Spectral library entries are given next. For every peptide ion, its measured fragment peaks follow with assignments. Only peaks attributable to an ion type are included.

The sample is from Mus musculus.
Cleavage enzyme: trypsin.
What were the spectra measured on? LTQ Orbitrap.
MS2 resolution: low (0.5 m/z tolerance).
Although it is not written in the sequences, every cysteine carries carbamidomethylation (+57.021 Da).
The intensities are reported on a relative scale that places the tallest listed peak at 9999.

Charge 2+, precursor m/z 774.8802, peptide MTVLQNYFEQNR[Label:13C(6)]
295.28 1354 (y2)
314.20 1236 (b3-H2O)
417.22 1311 (a4)
423.36 4659 (y3)
424.32 1188 (y3 isotope)
445.35 1465 (b4)
552.29 7097 (y4)
670.35 1345 (b6-NH3)
687.52 2242 (b6)
699.41 9047 (y5)
765.82 8993 (precursor-H2O 2+)
833.37 2072 (b7-NH3)
862.47 5940 (y6)
976.55 8621 (y7)
1104.54 9999 (y8)
1217.56 4643 (y9)
1254.58 1549 (b10)
Estimated probability: 99%

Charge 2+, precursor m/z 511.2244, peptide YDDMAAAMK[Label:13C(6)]
153.17 137 (y1)
251.09 1337 (a2)
279.10 2807 (b2)
284.28 547 (y2)
355.41 676 (y3)
394.06 1482 (b3)
426.32 1123 (y4)
497.47 2364 (y5)
502.37 4223 (precursor-H2O 2+)
525.17 321 (b4)
596.23 393 (b5)
628.28 1709 (y6)
667.15 265 (b6)
720.29 212 (b7-H2O)
738.23 332 (b7)
743.33 9999 (y7)
744.43 129 (y7 isotope)
851.18 284 (b8-H2O)
858.27 1996 (y8)
869.35 500 (b8)
Estimated probability: 99%

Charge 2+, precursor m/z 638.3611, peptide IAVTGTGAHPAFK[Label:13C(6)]
300.29 344 (y2)
371.37 365 (y3)
446.26 639 (y9 2+)
468.33 4184 (y4)
496.64 2189 (y10 2+)
537.29 2402 (y11-H2O 2+)
543.31 497 (b6)
581.81 1457 (y12 2+)
605.41 679 (y5)
629.23 9999 (precursor-H2O 2+)
653.28 356 (b8-H2O)
676.30 578 (y6)
733.36 1851 (y7)
790.35 817 (b9-H2O)
808.29 3909 (b9)
834.37 1541 (y8)
891.51 2868 (y9)
992.55 3245 (y10)
1091.62 850 (y11)
1123.55 975 (b12)
Estimated probability: 99%

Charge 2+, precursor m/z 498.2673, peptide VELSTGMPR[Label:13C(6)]
201.12 1138 (a2)
229.17 3152 (b2)
278.32 2284 (y2)
409.23 798 (y3)
411.19 220 (b4-H2O)
429.32 437 (b4)
466.37 2549 (y4)
489.08 5283 (precursor-H2O 2+)
512.36 486 (b5-H2O)
530.29 571 (b5)
567.32 1451 (y5)
587.26 536 (b6)
654.25 6103 (y6)
655.06 240 (y6 isotope)
700.32 408 (b7-H2O)
718.41 1013 (b7)
767.41 9999 (y7)
768.41 290 (y7 isotope)
Estimated probability: 99%